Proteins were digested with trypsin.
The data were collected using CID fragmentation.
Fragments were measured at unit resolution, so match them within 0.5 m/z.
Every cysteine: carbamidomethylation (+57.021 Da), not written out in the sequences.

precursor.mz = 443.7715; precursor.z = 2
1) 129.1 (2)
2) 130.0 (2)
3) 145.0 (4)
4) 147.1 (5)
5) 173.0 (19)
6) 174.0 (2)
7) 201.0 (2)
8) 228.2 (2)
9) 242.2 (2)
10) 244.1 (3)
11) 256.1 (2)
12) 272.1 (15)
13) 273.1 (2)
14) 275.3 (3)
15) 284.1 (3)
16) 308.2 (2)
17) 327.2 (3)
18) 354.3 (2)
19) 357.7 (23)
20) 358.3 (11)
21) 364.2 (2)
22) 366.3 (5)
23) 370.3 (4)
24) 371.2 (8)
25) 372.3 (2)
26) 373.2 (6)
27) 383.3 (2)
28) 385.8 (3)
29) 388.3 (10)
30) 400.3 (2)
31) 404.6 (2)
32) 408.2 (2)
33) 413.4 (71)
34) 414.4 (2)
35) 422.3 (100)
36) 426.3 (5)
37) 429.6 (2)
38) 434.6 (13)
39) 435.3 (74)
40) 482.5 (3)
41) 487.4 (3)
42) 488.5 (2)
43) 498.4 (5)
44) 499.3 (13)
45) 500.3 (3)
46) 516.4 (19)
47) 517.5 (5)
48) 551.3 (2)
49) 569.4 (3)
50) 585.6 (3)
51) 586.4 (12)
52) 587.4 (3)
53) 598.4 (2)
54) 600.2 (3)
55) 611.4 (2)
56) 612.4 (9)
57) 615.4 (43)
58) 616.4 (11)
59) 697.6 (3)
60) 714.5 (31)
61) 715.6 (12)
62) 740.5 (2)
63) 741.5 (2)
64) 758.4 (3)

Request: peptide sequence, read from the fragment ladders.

The precursor sits at m/z 443.7715 with charge 2+, so the neutral mass is 885.528 Da.

The y series is read from the C-terminus and starts from water plus a proton (19.018):
y1 147.1: +128.1 = K/Q
y2 275.3: +128.2 = K/Q
y3 388.3: +113.0 = L/I
y4 516.4: +128.1 = K/Q
y5 615.4: +99.0 = V
y6 714.5: +99.1 = V
From the last y ion to the whole peptide (MH+): 172.0 = perhaps A + T, or D + G (order unknown)

b series from the N-terminal end, starting value H+ (1.007):
b ion 173.0: +172.0 = perhaps A + T, or D + G (order unknown)
b ion 272.1: +99.1 = V
b ion 371.2: +99.1 = V
b ion 499.3: +128.1 = K/Q
b ion 612.4: +113.1 = L/I
b ion 740.5: +128.1 = K/Q
Gap from the last b ion to MH+ - H2O: 128.0 = K/Q

That gives (172.0 Da)VV(K/Q)L(K/Q)(K/Q); these steps do not settle the rest. Read L as L or I.

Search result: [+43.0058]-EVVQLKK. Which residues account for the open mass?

The gap of 172.0 is [+43.0058]-E, calculated 172.048.
Whole peptide: calculated 885.528 Da, measured 885.528.

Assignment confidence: strong, 90%
Matched peaks:
| m/z | ion |
|---|---|
| 147.1 | y1 |
| 275.3 | y2 |
| 388.3 | y3 |
| 516.4 | y4 |
| 615.4 | y5 |
| 308.2 | y5++ |
| 714.5 | y6 |
| 357.7 | y6++ |
| 173.0 | b1 |
| 272.1 | b2 |
| 371.2 | b3 |
| 499.3 | b4 |
| 612.4 | b5 |
| 740.5 | b6 |
| 129.1 | y1-H2O |
| 370.3 | y3-H2O |
| 498.4 | y4-H2O |
| 244.1 | a2 |
| 434.6 | precursor-H2O++ |
| 372.3 | b3 isotope |
| 500.3 | b4 isotope |
| 517.5 | y4 isotope |
| 616.4 | y5 isotope |
| 715.6 | y6 isotope |